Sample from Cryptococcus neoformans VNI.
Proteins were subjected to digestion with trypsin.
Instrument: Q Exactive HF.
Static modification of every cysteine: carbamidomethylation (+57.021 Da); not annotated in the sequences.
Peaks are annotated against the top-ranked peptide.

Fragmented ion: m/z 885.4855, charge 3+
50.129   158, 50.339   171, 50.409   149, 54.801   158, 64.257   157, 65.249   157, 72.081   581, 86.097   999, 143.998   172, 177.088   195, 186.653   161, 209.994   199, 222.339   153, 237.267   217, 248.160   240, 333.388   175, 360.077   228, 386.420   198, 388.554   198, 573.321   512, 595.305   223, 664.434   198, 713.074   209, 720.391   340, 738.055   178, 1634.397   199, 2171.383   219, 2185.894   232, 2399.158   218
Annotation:
mz,ion
248.160,y2
573.321,y5
720.391,y6
72.081,immonium V
86.097,immonium L/I
Match: IGTFFSSLVPTVVESLGSIFPEVTK
Assignment confidence: uncertain, 60%
Other contenders: none close
Observed mass: 2653.435 Da